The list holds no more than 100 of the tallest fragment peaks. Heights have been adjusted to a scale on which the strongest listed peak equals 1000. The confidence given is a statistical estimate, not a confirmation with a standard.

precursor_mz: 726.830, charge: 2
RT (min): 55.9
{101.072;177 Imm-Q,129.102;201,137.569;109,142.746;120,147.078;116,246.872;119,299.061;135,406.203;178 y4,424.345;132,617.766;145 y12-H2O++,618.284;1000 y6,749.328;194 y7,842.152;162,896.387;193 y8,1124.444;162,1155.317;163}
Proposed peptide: ISQGNGFMPDGSSR - 0.90
Chemical formula: C59H93N19O22S | Calculated monoisotopic mass: 1451.6463 Da | From protein: Alcohol dehydrogenase class-3 (adh-5, Q17335) | Location: 119-132 | Protein's organism: Caenorhabditis elegans | Order taken from the database: I1-G6, P9-D10, G11-R14

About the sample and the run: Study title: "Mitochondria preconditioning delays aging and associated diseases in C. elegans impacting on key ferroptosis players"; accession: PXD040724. Organism(s): Caenorhabditis elegans. Sample details: material: whole worms; extract: tryptic digest of worm lysate. The protein sample was treated with trypsin for digestion. The instrument in this experiment was Q Exactive.